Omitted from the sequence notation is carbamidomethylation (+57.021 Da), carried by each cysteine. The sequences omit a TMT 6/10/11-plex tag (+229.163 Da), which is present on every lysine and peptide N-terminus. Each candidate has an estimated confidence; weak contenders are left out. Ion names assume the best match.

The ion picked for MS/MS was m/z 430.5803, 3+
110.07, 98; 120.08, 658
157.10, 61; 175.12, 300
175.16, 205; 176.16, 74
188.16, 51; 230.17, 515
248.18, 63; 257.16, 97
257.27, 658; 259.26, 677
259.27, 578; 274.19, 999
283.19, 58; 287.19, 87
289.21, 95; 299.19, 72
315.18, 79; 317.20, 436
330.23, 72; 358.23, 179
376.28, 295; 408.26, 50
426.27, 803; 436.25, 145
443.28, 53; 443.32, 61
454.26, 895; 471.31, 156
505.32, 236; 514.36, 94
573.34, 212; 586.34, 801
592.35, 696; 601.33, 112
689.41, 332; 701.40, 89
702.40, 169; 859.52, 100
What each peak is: 376.28 [y1+ +K] | 505.32 [y2+ +E] | 592.35 [y3+ +S] | 689.41 [y4+ +P] | 317.20 [b1+ +S] | 454.26 [b2+ +H] | 601.33 [b3+ +F] | 436.25 [b2-H2O+] | 289.21 [a1+] | 426.27 [a2+] | 573.34 [a3+] | 110.07 [imm(H)] | 120.08 [imm(F)] | 230.17 [intact tag]
Candidate: SHFPSEK (99%)
Elemental formula: C53[13C]8H94N12[15N]2O16
Precursor mass error: +0.7 ppm
Source protein: UDP-N-acetylglucosamine--N-acetylmuramyl-(pentapeptide) pyrophosphoryl-undecaprenol N-acetylglucosamine transferase (murG, P37585)
Residues: 150-156
Organism: Bacillus subtilis

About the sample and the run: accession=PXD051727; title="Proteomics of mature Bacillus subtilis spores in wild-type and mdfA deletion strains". In terms of species, the sample is from Bacillus subtilis PY79. Sample conditions: strain: PY79; material: mature spores; extract: high pH reversed-phase peptide fraction; fraction: 4. The sample was digested using trypsin. The spectra were recorded on Orbitrap Fusion.